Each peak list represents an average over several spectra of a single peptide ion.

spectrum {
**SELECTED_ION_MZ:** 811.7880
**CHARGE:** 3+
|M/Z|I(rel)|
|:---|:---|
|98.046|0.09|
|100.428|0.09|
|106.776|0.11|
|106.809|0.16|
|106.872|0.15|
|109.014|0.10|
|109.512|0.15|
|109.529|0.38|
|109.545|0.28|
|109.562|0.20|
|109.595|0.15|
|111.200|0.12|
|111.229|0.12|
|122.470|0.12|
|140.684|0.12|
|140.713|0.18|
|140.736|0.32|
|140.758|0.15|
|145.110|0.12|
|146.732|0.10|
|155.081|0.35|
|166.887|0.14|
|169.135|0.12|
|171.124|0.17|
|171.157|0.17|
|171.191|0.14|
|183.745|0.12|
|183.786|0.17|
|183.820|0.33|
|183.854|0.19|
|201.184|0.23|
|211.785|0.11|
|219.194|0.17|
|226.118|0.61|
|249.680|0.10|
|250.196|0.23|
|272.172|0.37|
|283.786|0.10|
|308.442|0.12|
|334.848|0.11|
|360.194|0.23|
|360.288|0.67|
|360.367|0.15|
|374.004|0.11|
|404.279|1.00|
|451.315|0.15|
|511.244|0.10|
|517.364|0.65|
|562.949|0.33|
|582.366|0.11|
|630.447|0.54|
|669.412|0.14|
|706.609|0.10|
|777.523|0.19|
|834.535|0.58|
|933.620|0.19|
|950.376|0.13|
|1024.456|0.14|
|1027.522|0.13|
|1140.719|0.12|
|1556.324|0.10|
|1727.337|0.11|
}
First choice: [+304.2054]-VILFGVPGAFTPTC[+57.0215]SMK[+304.2054]
Probability: 99%
Formula: C98[13C]14H181N25[15N]2O28S2; Share of listed intensity explained: 33%; Cleavages seen: 10 of 16; Protein match: Peroxiredoxin-2B (PRXIIB, Q9XEX2); Residues: 38-54; Order not shown by the fragments: P7-T11, P12-C14
Annotation: 451.315 -> y1 +K[+304.2054]; 582.366 -> y2 +M; 669.412 -> y3 +S; 1027.522 -> y6 +PTC[+57.0215]; 404.279 -> b1 +[+304.2054]-V; 517.364 -> b2 +I; 630.447 -> b3 +L; 777.523 -> b4 +F; 834.535 -> b5 +G; 933.620 -> b6 +V; 1140.719 -> b9-H2O; 226.118 -> internal PGA

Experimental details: The sample material stems from Arabidopsis thaliana. For these spectra the fragmentation method was HCD.